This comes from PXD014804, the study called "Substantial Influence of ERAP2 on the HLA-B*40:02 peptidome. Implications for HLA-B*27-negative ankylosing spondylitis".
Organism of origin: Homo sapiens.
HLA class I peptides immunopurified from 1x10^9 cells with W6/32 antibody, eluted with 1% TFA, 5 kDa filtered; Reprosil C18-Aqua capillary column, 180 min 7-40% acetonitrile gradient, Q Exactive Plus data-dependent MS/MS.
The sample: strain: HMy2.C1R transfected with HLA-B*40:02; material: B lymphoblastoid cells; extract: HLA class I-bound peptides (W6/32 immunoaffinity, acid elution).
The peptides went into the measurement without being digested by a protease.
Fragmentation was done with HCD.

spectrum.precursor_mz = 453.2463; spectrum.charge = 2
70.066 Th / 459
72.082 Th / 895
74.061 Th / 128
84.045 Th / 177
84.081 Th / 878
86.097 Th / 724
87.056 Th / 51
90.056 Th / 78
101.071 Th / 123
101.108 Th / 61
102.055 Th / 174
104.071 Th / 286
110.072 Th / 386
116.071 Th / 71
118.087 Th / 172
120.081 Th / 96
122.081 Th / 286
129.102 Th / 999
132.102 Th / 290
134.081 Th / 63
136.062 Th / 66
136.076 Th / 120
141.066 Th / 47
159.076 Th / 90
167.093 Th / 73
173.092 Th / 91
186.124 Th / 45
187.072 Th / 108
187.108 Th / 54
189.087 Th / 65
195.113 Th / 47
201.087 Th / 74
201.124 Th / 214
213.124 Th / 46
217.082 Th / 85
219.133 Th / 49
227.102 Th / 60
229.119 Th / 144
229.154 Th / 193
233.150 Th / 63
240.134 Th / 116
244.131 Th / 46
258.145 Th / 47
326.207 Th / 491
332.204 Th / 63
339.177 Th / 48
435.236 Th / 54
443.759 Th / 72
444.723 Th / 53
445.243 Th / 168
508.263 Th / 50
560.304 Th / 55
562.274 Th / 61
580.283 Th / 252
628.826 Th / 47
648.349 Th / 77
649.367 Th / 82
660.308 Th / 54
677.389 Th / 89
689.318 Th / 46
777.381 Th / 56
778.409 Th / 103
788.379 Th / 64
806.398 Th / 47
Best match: KEGAGHPPL (0.99)
Mods: none | Monoisotopic mass: 904.4767 Da | Precursor error: +1.5 ppm | Matched intensity: 43% | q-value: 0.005 | Protein: Leukocyte immunoglobulin-like receptor subfamily A member 2 (LILRA2, Q8N149) | Taxon: Homo sapiens | Observed mass: 904.478 Da
Identified fragments:
70.066 Th / 459 imm. P
72.082 Th / 895 unassigned
74.061 Th / 128 unassigned
84.045 Th / 177 imm. E-H2O
84.081 Th / 878 imm. K-NH3
86.097 Th / 724 imm. L/I
87.056 Th / 51 unassigned
90.056 Th / 78 unassigned
101.071 Th / 123 unassigned
101.108 Th / 61 a1
102.055 Th / 174 imm. E
104.071 Th / 286 unassigned
110.072 Th / 386 imm. H
116.071 Th / 71 unassigned
118.087 Th / 172 unassigned
120.081 Th / 96 unassigned
122.081 Th / 286 unassigned
129.102 Th / 999 unassigned
132.102 Th / 290 y1
134.081 Th / 63 unassigned
136.062 Th / 66 unassigned
136.076 Th / 120 unassigned
141.066 Th / 47 unassigned
159.076 Th / 90 unassigned
167.093 Th / 73 unassigned
173.092 Th / 91 unassigned
186.124 Th / 45 unassigned
187.072 Th / 108 unassigned
187.108 Th / 54 unassigned
189.087 Th / 65 unassigned
195.113 Th / 47 unassigned
201.087 Th / 74 unassigned
201.124 Th / 214 unassigned
213.124 Th / 46 unassigned
217.082 Th / 85 unassigned
219.133 Th / 49 unassigned
227.102 Th / 60 unassigned
229.119 Th / 144 unassigned
229.154 Th / 193 y2
233.150 Th / 63 unassigned
240.134 Th / 116 b2-H2O
244.131 Th / 46 unassigned
258.145 Th / 47 b2
326.207 Th / 491 y3
332.204 Th / 63 unassigned
339.177 Th / 48 unassigned
435.236 Th / 54 unassigned
443.759 Th / 72 unassigned
444.723 Th / 53 unassigned
445.243 Th / 168 unassigned
508.263 Th / 50 unassigned
560.304 Th / 55 unassigned
562.274 Th / 61 b6-H2O
580.283 Th / 252 b6
628.826 Th / 47 unassigned
648.349 Th / 77 y7
649.367 Th / 82 unassigned
660.308 Th / 54 b7-NH3
677.389 Th / 89 unassigned
689.318 Th / 46 unassigned
777.381 Th / 56 y8
778.409 Th / 103 unassigned
788.379 Th / 64 unassigned
806.398 Th / 47 unassigned